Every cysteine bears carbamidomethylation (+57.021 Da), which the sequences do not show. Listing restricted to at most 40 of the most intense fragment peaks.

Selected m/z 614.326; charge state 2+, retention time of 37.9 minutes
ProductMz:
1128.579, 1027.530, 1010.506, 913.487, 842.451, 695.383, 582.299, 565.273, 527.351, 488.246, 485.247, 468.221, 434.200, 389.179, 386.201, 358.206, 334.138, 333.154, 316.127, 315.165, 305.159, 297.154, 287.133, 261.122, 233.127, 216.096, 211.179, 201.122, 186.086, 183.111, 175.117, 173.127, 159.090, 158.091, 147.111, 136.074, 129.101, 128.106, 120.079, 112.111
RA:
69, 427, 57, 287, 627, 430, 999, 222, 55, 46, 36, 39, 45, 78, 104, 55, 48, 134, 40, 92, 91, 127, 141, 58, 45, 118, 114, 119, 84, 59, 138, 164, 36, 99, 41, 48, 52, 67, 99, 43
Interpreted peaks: 175.117 = y1; 485.247 = y3; 582.299 = y4; 695.383 = y5; 842.451 = y6; 913.487 = y7; 1027.530 = y8; 1128.579 = y9; 201.122 = b2; 315.165 = b3; 386.201 = b4; 158.091 = y1-NH3; 305.159 = y2-NH3; 468.221 = y3-NH3; 565.273 = y4-NH3; 1010.506 = y8-NH3; 183.111 = b2-H2O; 297.154 = b3-H2O; 173.127 = a2; 358.206 = a4; 186.086 = NA internal; 216.096 = TN internal; 233.127 = PY-CO internal; 261.122 = PY internal; 287.133 = TNA internal; 333.154 = NAF internal; 434.200 = TNAF internal; 120.079 = F immonium; 136.074 = Y immonium
Match: VTNAFIPYFR, 0.99
Modified residues: none
Chemical formula: C60H86N14O14
Calculated monoisotopic mass: 1226.6448 Da
Intensity explained: 89%
Bonds covered: 8 of 9
Protein: Short-chain dehydrogenase/reductase SDR (Fjoh_1309, A5FKC8)
Residues: 110-119
Organism: Flavobacterium johnsoniae
Residues the ladder does not order: Y8-F9

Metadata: Origin (species): Flavobacterium johnsoniae UW101. Conditions of this sample: strain: UW101; material: soluble fraction; extract: SDS-PAGE gel bands, trypsin digest. Cleaved with trypsin. Analysis was carried out on Orbitrap Fusion Lumos.